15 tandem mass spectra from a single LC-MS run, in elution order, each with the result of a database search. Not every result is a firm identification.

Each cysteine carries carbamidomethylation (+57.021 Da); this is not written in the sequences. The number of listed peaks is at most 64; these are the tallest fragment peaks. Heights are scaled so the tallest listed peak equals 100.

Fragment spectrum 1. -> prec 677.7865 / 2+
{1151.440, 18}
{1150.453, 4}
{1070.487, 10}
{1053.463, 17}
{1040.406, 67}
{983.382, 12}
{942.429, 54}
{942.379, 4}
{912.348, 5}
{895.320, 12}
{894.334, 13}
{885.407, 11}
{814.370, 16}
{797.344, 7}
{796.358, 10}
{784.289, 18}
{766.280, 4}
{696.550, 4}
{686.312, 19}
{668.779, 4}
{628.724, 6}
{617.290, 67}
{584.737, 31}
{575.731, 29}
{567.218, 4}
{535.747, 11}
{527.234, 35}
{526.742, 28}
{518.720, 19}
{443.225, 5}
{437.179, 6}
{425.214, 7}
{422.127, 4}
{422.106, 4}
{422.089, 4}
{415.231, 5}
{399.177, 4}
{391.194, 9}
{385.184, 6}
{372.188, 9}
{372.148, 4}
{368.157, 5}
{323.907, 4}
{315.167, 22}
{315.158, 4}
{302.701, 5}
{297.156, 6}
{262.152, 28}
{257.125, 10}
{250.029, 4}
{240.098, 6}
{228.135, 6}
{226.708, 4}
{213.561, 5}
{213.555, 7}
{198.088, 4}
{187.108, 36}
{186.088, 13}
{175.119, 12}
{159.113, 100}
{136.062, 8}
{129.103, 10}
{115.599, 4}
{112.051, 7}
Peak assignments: 159.11 [a2], 175.12 [y1], 186.09 [QG internal], 187.11 [b2], 228.14 [VQ internal], 257.13 [QGA internal], 262.15 [y2], 297.16 [b3-H2O], 315.17 [b3], 372.19 [b4], 385.18 [QGAQ internal], 391.19 [y3], 415.23 [a5], 425.21 [b5-H2O], 443.23 [b5], 535.75 [y10-H3PO4++], 575.73 [y10-H2O++], 584.74 [y10++], 617.29 [y5], 668.78 [precursor-H2O++], 686.31 [y6-H3PO4], 766.28 [y6-H2O], 784.29 [y6], 814.37 [y7-H3PO4], 885.41 [y8-H3PO4], 894.33 [y7-H2O], 895.32 [y7-NH3], 912.35 [y7], 942.43 [y9-H3PO4], 983.38 [y8], 1040.41 [y9], 1070.49 [y10-H3PO4], 1150.45 [y10-H2O], 1151.44 [y10-NH3]
Sequence: SVQGAQS(ph)PEESR
Estimated confidence: 99%
Close rivals: none close
Precursor error: +1.7 ppm; Intensity explained: 74%

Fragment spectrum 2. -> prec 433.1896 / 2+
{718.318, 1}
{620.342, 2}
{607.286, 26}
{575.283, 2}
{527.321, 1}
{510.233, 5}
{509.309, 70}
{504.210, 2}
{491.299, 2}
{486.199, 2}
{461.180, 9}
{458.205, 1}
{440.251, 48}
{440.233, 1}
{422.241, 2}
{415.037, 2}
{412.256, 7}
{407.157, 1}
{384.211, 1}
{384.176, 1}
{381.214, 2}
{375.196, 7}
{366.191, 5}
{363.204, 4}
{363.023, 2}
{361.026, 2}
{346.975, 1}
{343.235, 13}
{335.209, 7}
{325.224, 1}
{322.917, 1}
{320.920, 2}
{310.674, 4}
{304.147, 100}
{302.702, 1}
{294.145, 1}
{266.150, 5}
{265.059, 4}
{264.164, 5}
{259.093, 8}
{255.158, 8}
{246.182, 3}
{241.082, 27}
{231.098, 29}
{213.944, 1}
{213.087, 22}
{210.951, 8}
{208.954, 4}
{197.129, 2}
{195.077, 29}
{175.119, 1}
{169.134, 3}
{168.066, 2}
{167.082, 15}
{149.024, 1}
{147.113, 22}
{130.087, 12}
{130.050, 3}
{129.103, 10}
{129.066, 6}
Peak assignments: 129.10 [y1-H2O], 130.09 [y1-NH3], 147.11 [y1], 169.13 [PV-CO internal], 197.13 [PV internal], 231.10 [a2], 241.08 [b2-H2O], 246.18 [y2], 255.16 [y5-H3PO4++], 259.09 [b2], 265.06 [PS(ph) internal], 304.15 [y5++], 325.22 [y3-H2O], 343.24 [y3], 412.26 [y4-H3PO4], 461.18 [PS(ph)PV internal], 509.31 [y5-H3PO4], 510.23 [y4], 607.29 [y5], 718.32 [y6-H2O]
Sequence: EEPS(ph)PVK
Estimated confidence: 99%
Close rivals: none close
Precursor error: +1.9 ppm; Intensity explained: 63%

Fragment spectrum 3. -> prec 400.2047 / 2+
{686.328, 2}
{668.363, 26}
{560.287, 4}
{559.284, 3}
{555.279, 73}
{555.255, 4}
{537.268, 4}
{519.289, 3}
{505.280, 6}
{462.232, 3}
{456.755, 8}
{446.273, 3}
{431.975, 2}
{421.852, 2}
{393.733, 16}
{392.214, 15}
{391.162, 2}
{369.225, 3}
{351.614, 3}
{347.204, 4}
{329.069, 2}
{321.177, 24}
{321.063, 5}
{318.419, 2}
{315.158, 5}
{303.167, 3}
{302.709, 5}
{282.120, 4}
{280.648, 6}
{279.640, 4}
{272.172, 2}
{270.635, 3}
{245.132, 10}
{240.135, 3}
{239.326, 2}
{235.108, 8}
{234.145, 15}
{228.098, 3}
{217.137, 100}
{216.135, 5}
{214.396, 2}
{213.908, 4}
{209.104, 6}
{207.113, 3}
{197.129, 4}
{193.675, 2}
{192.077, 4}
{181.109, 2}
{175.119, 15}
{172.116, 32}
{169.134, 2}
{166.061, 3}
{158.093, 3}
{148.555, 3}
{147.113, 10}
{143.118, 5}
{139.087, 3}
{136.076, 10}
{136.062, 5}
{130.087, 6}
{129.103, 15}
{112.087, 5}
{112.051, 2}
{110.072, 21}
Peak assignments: 129.10 [y1-H2O], 130.09 [y1-NH3], 136.08 [Y immonium], 147.11 [y1], 207.11 [YA-CO internal], 216.14 [y2-H2O], 217.14 [a2], 234.15 [y2], 235.11 [YA internal], 245.13 [b2], 303.17 [y3-H2O], 321.18 [y3], 392.21 [y4], 537.27 [y5-H2O], 555.28 [y5], 668.36 [y6]
Sequence: MIYASSK
Estimated confidence: 99%
Close rivals: none close
Precursor error: +0.3 ppm; Intensity explained: 58%

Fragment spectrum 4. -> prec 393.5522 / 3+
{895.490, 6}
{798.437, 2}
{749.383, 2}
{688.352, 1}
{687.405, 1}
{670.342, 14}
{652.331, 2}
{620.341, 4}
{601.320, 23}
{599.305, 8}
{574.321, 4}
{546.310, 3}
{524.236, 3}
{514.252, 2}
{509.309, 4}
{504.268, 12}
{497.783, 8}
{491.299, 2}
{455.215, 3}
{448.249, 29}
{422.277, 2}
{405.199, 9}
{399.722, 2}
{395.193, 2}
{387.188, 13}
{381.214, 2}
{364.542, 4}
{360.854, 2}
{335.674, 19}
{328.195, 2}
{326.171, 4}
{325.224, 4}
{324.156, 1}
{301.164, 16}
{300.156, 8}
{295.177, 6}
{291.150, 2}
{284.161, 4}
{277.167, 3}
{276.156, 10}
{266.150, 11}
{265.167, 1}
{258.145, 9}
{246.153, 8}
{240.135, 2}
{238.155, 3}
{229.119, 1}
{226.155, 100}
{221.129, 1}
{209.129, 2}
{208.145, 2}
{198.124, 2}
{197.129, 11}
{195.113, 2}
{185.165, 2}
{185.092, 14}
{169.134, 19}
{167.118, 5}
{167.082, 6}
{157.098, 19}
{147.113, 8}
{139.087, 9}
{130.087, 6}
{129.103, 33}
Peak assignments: 157.10 [a2], 167.08 [b2-H2O], 185.09 [b2], 266.15 [b3-H2O], 284.16 [b3], 364.54 [y10+++], 395.19 [b4-H2O], 448.25 [y8++], 497.78 [y9++], 546.31 [y10++], 895.49 [y8]
Sequence: SPVEGLGRAHR
Estimated confidence: 90%
Close rivals: none close
Precursor error: +2.7 ppm; Intensity explained: 20%

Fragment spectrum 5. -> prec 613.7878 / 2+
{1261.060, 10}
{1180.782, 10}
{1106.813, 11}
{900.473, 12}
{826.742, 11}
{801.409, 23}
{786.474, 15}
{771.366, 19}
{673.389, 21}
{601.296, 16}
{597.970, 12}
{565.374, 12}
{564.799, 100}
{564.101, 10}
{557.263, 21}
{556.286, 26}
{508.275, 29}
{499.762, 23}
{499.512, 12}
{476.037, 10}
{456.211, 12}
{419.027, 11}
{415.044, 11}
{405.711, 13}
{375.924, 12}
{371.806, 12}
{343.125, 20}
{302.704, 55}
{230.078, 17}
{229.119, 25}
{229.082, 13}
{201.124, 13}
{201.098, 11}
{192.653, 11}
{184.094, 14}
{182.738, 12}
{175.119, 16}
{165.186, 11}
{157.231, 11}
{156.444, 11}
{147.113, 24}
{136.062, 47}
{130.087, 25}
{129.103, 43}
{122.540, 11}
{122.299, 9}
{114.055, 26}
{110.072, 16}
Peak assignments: 114.06 [b1], 129.10 [y1-H2O], 130.09 [y1-NH3], 147.11 [y1], 229.08 [b2], 343.13 [b3], 456.21 [b4], 508.28 [y9-H3PO4++], 557.26 [y9++], 564.80 [precursor-H3PO4++], 673.39 [y6-H3PO4], 771.37 [y6], 786.47 [y7-H3PO4]
Sequence: (ac)-ADNLSDT(ph)LKK
Estimated confidence: 75%
Close rivals: (ac)-ADNLS(ph)DTLKK (25%)

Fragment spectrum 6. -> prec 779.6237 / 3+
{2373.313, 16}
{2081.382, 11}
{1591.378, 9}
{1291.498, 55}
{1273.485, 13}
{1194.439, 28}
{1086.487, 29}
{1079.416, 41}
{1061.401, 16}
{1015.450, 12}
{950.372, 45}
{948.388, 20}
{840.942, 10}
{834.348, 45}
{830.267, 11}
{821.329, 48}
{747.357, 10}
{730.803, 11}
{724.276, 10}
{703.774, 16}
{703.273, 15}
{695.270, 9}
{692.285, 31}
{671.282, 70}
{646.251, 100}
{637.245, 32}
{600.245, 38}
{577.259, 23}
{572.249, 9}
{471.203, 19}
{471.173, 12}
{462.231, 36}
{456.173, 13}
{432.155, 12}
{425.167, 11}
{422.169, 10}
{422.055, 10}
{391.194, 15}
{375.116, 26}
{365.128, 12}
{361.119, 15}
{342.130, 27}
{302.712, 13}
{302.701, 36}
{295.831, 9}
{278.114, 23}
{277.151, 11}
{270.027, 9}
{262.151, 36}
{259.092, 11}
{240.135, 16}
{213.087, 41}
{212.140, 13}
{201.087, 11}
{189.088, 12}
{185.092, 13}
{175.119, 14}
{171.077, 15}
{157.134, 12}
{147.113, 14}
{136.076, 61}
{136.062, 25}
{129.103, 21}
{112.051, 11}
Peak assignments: 136.08 [Y immonium], 175.12 [y1], 185.09 [PD-CO internal], 201.09 [AE internal], 213.09 [PD internal], 240.14 [b3-H3PO4], 259.09 [EE internal], 262.15 [y2], 278.11 [YN internal], 342.13 [PDE internal], 361.12 [CAE internal], 391.19 [y3], 432.16 [CAEA internal], 456.17 [NPDE internal], 462.23 [y4], 471.17 [PDEE internal], 471.20 [b5-H3PO4], 577.26 [y5], 600.25 [b6-H3PO4], 637.25 [y11-H2O++], 646.25 [y11++], 671.28 [b7-H3PO4], 692.29 [y6], 703.27 [y12++], 703.77 [y12++ isotope], 821.33 [y7], 834.35 [b8-H3PO4], 948.39 [b9-H3PO4], 950.37 [y8], 1061.40 [y9-H2O], 1079.42 [y9], 1194.44 [y10], 1273.49 [y11-H2O], 1291.50 [y11]
Sequence: AS(ph)VCAEAYNPDEEEDDAESR
Estimated confidence: 99%
Close rivals: none close
Precursor error: +2.9 ppm; Intensity explained: 71%

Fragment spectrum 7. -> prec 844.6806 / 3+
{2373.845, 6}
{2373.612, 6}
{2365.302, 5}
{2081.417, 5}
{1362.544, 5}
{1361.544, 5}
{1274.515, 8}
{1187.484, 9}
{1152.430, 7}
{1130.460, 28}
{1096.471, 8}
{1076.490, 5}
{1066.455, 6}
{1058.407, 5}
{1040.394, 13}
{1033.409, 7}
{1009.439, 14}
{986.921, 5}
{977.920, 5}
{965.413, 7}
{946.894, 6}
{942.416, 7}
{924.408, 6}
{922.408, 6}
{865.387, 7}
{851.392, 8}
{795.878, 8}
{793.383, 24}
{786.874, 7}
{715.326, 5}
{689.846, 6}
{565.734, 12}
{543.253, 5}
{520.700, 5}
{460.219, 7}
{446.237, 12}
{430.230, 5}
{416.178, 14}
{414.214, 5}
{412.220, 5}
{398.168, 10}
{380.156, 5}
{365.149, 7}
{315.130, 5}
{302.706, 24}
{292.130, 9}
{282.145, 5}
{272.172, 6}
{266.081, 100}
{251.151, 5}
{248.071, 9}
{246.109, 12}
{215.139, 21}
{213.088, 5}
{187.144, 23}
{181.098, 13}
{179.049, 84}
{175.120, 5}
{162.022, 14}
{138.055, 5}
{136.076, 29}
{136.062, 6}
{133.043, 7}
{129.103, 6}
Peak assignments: 133.04 [C(cam) immonium], 179.05 [y1], 187.14 [a2], 215.14 [b2], 246.11 [SGT internal], 248.07 [y2-H2O], 266.08 [y2], 365.15 [y3], 412.22 [b4-H2O], 430.23 [b4], 565.73 [y10++], 715.33 [b7-H3PO4], 1033.41 [y9], 1040.39 [b10-H2O], 1058.41 [b10], 1130.46 [y10], 1187.48 [y11], 1274.52 [y12], 1361.54 [y13], 1362.54 [y13 isotope]
Sequence: TLSQSS(ph)ESGTLSSGPPGHTM(ox)EVSC
Estimated confidence: 40%
Close rivals: TLSQS(ph)SESGTLSSGPPGHTM(ox)EVSC (30%); TLSQSSES(ph)GTLSSGPPGHTM(ox)EVSC (20%)

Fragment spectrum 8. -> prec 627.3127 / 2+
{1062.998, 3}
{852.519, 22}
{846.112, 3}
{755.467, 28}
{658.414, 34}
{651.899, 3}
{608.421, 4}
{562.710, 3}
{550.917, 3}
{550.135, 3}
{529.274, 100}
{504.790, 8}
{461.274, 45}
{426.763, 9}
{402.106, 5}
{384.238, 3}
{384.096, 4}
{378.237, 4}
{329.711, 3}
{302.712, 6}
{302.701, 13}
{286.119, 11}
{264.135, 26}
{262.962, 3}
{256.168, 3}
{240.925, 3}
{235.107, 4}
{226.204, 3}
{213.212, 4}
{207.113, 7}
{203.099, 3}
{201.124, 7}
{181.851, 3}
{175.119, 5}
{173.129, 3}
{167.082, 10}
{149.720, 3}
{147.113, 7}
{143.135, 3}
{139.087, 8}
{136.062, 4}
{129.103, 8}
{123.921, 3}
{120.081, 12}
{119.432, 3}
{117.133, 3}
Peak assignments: 120.08 [F immonium], 129.10 [y1-H2O], 147.11 [y1], 173.13 [LS-CO internal], 201.12 [LS internal], 207.11 [a2], 235.11 [b2], 329.71 [y6++], 378.24 [y7++], 384.10 [b3-H2O], 402.11 [b3], 426.76 [y8++], 461.27 [y9-H3PO4++], 504.79 [y10-H3PO4++], 658.41 [y6], 755.47 [y7], 852.52 [y8]
Sequence: FSS(ph)PPPLSITK
Estimated confidence: 99%
Close rivals: none close
Precursor error: +0.3 ppm; Intensity explained: 46%

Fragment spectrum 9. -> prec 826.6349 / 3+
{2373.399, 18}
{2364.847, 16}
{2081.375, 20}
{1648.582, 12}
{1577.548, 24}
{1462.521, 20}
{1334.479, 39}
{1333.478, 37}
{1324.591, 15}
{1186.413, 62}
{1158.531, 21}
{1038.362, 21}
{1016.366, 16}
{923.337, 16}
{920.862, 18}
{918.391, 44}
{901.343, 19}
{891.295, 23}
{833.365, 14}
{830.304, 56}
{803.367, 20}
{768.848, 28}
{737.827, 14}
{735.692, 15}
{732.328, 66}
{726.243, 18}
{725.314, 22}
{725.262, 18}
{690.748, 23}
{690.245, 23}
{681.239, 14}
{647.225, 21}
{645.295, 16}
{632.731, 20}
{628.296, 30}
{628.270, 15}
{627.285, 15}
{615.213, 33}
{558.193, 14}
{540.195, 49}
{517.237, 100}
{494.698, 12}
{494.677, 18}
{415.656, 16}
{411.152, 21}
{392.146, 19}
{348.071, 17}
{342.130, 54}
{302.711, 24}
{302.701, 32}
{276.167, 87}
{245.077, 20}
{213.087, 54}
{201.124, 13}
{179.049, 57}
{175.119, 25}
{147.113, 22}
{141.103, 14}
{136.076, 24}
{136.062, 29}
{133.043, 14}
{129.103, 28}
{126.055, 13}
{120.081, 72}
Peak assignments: 120.08 [F immonium], 133.04 [C(cam) immonium], 175.12 [y1], 213.09 [PD internal], 245.08 [DE internal], 276.17 [y2], 342.13 [PDE internal], 392.15 [DEF internal], 411.15 [b4], 415.66 [y7++], 517.24 [y5-H3PO4], 540.20 [b5], 558.19 [y4], 615.21 [y5], 645.30 [y6-H3PO4], 725.26 [y6-H2O], 726.24 [y6-NH3], 732.33 [y7-H3PO4], 803.37 [y8-H3PO4], 830.30 [y7], 901.34 [y8], 918.39 [y9-H3PO4], 920.86 [y16-H3PO4++], 923.34 [b16-H2O++], 1016.37 [y9], 1186.41 [b10], 1333.48 [b11], 1334.48 [b11 isotope], 1462.52 [b12], 1577.55 [b13], 1648.58 [b14]
Sequence: (pyro)-QSPDEFCHSDFEDASQGS(ph)DTR
Estimated confidence: 99%
Close rivals: none close
Precursor error: +3.1 ppm; Intensity explained: 61%

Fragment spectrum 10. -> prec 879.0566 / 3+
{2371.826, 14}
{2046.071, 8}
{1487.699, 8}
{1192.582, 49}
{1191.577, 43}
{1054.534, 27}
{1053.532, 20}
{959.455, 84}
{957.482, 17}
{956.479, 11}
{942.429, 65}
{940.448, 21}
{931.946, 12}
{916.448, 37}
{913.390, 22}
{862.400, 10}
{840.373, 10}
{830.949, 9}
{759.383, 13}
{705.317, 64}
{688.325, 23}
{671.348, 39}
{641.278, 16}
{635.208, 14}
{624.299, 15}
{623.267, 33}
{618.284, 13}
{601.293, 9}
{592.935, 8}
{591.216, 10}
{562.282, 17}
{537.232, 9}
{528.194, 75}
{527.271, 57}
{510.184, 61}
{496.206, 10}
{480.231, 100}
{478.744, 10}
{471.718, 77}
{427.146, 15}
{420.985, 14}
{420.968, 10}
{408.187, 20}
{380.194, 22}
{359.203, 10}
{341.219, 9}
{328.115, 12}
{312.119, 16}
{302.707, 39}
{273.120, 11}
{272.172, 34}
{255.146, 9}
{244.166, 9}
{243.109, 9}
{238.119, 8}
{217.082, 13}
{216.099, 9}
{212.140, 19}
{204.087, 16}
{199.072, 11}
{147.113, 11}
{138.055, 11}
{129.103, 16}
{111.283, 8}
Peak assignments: 255.15 [y2-NH3], 272.17 [y2], 273.12 [SNA internal], 312.12 [b3], 359.20 [y3], 427.15 [b4], 478.74 [y9++], 510.18 [b5-H2O], 527.27 [y10++], 528.19 [b5], 623.27 [b6-H2O], 641.28 [b6], 671.35 [y6], 913.39 [b9], 956.48 [y9], 1053.53 [y10]
Sequence: (pyro)-QAEDTISNASSQLSS(ph)PPTSPQSSPR
Estimated confidence: 45%
Close rivals: (pyro)-QAEDTISNASSQLS(ph)SPPTSPQSSPR (25%); (pyro)-QAEDTISNASS(ph)QLSSPPTSPQSSPR (10%); (pyro)-QAEDTISNAS(ph)SQLSSPPTSPQSSPR (5%)

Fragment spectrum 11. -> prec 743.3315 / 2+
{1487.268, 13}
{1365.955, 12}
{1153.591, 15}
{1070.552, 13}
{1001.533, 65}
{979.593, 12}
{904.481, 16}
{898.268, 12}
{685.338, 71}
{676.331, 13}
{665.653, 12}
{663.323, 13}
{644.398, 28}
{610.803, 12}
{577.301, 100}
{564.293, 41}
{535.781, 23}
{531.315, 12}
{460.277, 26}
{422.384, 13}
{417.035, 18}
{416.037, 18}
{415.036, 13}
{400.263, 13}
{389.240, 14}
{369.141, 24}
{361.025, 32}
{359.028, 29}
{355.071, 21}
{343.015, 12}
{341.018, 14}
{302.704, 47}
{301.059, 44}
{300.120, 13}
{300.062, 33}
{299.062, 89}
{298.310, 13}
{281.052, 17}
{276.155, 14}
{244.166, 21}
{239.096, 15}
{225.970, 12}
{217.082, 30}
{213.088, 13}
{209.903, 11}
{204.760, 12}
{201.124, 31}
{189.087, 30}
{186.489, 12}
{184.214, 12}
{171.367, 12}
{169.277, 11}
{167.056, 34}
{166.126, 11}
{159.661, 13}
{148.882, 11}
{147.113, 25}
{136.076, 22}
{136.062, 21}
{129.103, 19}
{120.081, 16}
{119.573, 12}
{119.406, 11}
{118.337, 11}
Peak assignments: 129.10 [y1-H2O], 147.11 [y1], 189.09 [a2], 217.08 [b2], 276.16 [y2], 300.12 [b3-H2O], 389.24 [y3], 460.28 [y4], 531.32 [y5], 535.78 [y10-H3PO4++], 644.40 [y6], 904.48 [y8], 1001.53 [y9], 1070.55 [y10-H3PO4]
Sequence: DTTS(ph)PMELAALEK
Estimated confidence: 98%
Close rivals: none close
Precursor error: +1.0 ppm; Intensity explained: 23%

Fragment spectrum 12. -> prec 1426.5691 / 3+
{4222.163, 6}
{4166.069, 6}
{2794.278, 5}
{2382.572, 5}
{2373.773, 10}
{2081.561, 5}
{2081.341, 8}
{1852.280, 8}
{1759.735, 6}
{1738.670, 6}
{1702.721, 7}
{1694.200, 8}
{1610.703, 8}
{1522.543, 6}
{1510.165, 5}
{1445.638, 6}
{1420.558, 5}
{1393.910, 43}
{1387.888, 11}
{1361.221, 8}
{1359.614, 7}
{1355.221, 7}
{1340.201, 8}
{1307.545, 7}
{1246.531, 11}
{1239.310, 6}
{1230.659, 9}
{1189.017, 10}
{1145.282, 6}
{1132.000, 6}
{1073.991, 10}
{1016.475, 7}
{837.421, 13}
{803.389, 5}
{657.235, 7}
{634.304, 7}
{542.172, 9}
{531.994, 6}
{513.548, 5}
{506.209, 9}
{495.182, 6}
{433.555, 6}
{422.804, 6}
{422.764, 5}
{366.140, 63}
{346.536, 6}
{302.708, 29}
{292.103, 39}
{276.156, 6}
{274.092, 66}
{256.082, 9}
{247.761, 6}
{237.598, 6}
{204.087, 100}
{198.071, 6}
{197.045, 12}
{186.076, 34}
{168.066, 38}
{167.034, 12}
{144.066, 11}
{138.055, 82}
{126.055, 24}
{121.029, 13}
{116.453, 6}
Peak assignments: 276.16 [y2], 506.21 [y4], 634.30 [y5], 837.42 [y14++], 1016.48 [y17++], 1073.99 [y18++], 1189.02 [y20++], 1230.66 [y10], 1246.53 [y21++], 1359.61 [y23++], 1393.91 [precursor-H3PO4+++], 1420.56 [precursor-H2O+++], 1445.64 [y25++], 1510.17 [y26++], 1759.74 [y31-H3PO4++], 1852.28 [y34-H3PO4++]
Sequence: MESEGGADDS(ph)AEEGDLLDDDDNEDRGDDQLELIKDDEK
Estimated confidence: 85%
Close rivals: none close
Precursor error: +2.2 ppm; Intensity explained: 18%

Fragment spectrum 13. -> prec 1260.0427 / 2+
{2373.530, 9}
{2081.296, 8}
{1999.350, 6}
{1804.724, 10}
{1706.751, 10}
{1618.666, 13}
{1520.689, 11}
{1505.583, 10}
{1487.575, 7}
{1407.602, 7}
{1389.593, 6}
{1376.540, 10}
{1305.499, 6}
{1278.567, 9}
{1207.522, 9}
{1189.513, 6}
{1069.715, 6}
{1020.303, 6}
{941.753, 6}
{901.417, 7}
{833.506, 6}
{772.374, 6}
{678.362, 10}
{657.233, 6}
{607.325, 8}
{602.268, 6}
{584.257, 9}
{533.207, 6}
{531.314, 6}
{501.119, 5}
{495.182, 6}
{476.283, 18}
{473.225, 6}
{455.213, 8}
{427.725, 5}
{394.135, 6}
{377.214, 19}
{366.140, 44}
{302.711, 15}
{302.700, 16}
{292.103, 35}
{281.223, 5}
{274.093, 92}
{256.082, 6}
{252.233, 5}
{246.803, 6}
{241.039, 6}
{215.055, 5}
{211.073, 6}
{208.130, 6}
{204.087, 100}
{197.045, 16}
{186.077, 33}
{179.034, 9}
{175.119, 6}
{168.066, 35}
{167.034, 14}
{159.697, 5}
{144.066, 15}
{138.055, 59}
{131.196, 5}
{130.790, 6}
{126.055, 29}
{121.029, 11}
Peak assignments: 175.12 [y1], 377.21 [y3], 455.21 [b4-H2O], 473.23 [b4], 476.28 [y4], 584.26 [b5-H2O], 602.27 [b5], 607.33 [y5], 678.36 [y6], 772.37 [b7], 901.42 [b8], 1207.52 [y11-H3PO4], 1278.57 [y12-H3PO4], 1305.50 [y11], 1376.54 [y12], 1407.60 [y13-H3PO4], 1487.58 [y13-H2O], 1505.58 [y13], 1520.69 [y14-H3PO4], 1618.67 [y14], 1706.75 [y16-H3PO4], 1804.72 [y16]
Sequence: ELTEELGELEASS(ph)DEEAMVTTR
Estimated confidence: 55%
Close rivals: ELTEELGELEAS(ph)SDEEAMVTTR (40%)

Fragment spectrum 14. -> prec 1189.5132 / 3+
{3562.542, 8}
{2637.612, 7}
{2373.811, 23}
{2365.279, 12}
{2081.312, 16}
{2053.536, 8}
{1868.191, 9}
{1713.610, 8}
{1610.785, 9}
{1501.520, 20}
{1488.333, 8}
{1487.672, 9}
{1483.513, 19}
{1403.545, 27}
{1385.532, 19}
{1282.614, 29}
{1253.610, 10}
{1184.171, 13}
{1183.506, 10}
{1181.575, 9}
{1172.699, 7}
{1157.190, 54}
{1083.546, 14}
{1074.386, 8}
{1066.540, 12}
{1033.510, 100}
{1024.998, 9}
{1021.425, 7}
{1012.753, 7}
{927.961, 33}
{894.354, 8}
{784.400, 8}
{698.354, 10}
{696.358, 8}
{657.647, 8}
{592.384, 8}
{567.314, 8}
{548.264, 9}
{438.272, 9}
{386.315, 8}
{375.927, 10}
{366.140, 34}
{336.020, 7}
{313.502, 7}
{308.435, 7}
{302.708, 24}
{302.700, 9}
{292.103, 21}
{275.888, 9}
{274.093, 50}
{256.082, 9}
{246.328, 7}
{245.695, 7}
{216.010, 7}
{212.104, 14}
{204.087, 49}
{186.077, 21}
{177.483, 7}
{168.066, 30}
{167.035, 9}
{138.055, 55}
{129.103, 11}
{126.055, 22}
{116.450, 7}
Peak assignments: 129.10 [y1-H2O], 438.27 [y3], 567.31 [y4], 696.36 [y5], 698.35 [y11++], 927.96 [y15++], 1025.00 [y17-NH3++], 1033.51 [y17++], 1066.54 [y8], 1074.39 [b10-H3PO4], 1181.58 [y9], 1183.51 [precursor-H2O+++], 1253.61 [y21-H2O++], 1282.61 [y10], 1403.55 [b13-H3PO4], 1483.51 [b13-H2O], 1501.52 [b13], 1610.79 [y13]
Sequence: GDEDT(ph)KDDSEETVPNPFSQLTDQELEEYKK
Estimated confidence: 40%
Close rivals: GDEDTKDDS(ph)EETVPNPFSQLTDQELEEYKK (35%); GDEDTKDDSEET(ph)VPNPFSQLTDQELEEYKK (15%)

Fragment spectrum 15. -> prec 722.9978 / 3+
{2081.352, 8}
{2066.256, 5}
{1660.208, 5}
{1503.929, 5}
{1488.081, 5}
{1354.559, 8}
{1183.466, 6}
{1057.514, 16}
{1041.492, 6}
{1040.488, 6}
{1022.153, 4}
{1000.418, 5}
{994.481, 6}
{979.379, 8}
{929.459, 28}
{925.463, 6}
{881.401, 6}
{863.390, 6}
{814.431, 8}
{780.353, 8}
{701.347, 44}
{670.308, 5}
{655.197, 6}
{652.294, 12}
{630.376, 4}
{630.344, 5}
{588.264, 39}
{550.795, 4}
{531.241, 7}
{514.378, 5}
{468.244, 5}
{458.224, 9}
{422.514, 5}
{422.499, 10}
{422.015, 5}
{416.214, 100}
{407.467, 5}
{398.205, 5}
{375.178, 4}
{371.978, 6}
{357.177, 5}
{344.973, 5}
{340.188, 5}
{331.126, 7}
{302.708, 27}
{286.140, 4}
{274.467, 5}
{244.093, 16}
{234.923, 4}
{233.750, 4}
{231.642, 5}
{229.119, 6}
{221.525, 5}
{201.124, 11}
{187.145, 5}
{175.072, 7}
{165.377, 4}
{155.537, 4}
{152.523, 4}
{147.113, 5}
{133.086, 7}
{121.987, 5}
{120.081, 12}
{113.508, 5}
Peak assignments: 147.11 [y1], 175.07 [b2], 201.12 [DI-CO internal], 229.12 [DI internal], 244.09 [b3-H2O], 286.14 [LGD internal], 331.13 [b4-H3PO4], 340.19 [PEL internal], 357.18 [LQD internal], 398.21 [y4-H2O], 416.21 [y4], 458.22 [TLQD internal], 468.24 [PELQ internal], 531.24 [y5], 588.26 [y6], 655.20 [b6], 670.31 [b7-H3PO4], 701.35 [y7], 814.43 [y8], 929.46 [y9], 979.38 [b9-H2O], 1040.49 [y19++], 1057.51 [y10]
Sequence: SSSS(ph)PELQTLQDILGDPGDK
Estimated confidence: 35%
Close rivals: S(ph)SSSPELQTLQDILGDPGDK (35%); SSS(ph)SPELQTLQDILGDPGDK (20%)

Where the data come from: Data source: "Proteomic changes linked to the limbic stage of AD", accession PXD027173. The sample is from Homo sapiens. The sample: material: brain tissue, hippocampal formation; clinical group: Alzheimer's disease (Braak stage III-IV); extract: Fe(III)-IMAC phosphopeptide enrichment. Cleaved with trypsin. The measurements used Q Exactive HF as the mass spectrometer and HCD for fragmentation.